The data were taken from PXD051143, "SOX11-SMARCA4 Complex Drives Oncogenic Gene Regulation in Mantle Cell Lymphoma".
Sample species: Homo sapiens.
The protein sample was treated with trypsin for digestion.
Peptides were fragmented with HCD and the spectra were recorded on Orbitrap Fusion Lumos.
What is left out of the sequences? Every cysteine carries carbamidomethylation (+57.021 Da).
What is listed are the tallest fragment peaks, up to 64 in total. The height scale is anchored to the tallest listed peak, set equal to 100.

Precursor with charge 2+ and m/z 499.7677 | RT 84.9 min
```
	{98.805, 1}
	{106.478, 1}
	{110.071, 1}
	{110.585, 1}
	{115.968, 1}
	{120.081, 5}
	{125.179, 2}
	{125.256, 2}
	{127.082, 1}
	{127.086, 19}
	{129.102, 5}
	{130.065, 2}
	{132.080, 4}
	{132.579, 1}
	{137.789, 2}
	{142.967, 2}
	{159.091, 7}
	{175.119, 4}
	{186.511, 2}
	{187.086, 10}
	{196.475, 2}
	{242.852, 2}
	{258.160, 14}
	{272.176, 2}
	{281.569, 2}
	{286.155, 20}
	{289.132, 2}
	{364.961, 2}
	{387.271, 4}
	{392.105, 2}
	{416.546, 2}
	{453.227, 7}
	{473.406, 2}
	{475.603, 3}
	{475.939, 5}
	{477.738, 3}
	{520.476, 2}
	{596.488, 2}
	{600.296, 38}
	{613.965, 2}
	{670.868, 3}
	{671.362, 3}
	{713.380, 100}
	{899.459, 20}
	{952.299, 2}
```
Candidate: VWLFFMR (near certain, 99%)
Modified residues: none
Formula: C51H71N11O8S
Error: +0.1 ppm
Explained intensity: 68%
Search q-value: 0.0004
Protein match: Pre-mRNA-processing-splicing factor 8 (PRPF8, Q6P2Q9)
Location: 636-642
Protein's organism: Homo sapiens
Measured neutral mass: 997.521 Da
Order not shown by the fragments: F5-M6
Annotation:
120.08  immonium F
159.09  immonium W
175.12  y1
258.16  a2
286.16  b2
289.13  y2-17
453.23  y3
600.30  y4
713.38  y5
899.46  y6